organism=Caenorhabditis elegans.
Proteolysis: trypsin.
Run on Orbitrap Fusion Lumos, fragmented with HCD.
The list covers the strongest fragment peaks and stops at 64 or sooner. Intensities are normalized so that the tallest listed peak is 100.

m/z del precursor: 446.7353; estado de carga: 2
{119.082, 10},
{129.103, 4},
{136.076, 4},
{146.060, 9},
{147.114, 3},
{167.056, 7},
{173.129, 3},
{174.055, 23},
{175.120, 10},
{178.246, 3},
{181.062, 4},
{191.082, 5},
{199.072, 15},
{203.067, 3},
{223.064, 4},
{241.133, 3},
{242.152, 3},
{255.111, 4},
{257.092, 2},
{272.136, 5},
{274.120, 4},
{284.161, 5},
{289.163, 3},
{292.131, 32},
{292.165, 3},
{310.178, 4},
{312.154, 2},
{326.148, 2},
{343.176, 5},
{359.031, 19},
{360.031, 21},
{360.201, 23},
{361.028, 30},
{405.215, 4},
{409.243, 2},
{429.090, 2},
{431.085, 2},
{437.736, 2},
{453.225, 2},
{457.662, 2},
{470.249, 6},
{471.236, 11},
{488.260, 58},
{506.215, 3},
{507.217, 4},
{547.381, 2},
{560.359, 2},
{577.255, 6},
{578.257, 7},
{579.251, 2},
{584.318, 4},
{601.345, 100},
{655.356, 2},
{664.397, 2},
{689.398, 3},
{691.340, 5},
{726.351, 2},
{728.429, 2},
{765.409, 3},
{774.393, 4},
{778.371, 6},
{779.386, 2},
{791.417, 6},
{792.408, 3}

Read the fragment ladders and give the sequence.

Precursor (2+) at m/z 446.7353: neutral mass 891.456 Da.

y series, C-terminal end first, starting from the mass of water plus a proton (19.018):
y1 175.120: +156.102 = R
y2 289.163: +114.043 = N
y3 360.201: +71.038 = A
y4 488.260: +128.059 = Q
y5 601.345: +113.085 = L/I
y6 791.417: +190.072 = W(+3.99)
From the last y ion to the whole peptide (MH+): 101.05 = T

b ladder as read from the N-terminus, with a proton (1.007) as the base:
b2 292.131: +291.124 = tentatively Q + Y, order unknown
b3 405.215: +113.084 = L/I

Matched peptide: TW(+3.99)IQANR. Calculated mass: 891.456 Da. Caveat: nothing in these steps tells L from I.

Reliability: 90%
Peak identities:
- 175.120: y1
- 242.152: internal-IQ
- 272.136: y2-NH3
- 274.120: b2-H2O
- 289.163: y2
- 292.131: b2
- 343.176: y3-NH3
- 360.201: y3
- 405.215: b3
- 437.736: p-H2O++
- 470.249: y4-H2O
- 471.236: y4-NH3
- 488.260: y4
- 584.318: y5-NH3
- 601.345: y5
- 774.393: y6-NH3
- 791.417: y6